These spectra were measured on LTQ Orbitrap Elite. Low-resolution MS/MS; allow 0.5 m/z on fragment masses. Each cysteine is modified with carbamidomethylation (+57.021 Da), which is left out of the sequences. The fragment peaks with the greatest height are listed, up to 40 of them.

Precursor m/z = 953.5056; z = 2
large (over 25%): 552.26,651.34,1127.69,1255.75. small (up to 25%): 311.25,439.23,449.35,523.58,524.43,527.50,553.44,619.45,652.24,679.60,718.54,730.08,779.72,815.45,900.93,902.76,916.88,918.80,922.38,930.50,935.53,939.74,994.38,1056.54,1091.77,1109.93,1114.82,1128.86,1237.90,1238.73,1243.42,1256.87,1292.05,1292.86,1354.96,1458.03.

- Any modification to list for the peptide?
  Yes, modified as follows: cyclisation to pyroglutamate on the N-terminus.

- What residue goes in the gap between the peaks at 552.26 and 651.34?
  Gap 99.08: valine (V), residue mass 99.07.

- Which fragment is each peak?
  449.35  y4
619.45  y6 +AV
718.54  y7 +V
815.45  y8 +P
902.76  y9 +S
1127.69  y11 +PQ
1255.75  y12 +Q
1354.96  y13 +V
311.25  b3 +[Gln->pyro-Glu]-QAQ
439.23  b4 +Q
552.26  b5 +I
651.34  b6 +V
779.72  b7 +Q
1091.77  b10 +PQS
1458.03  b14
1237.90  y12-H2O
1238.73  y12-NH3
524.43  a5
553.44  b5 isotope
652.24  b6 isotope
1128.86  y11 isotope
1256.87  y12 isotope

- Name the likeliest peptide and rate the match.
  [Gln->pyro-Glu]-QAQQIVQPQSPVAVSQSK (prob. 0.99)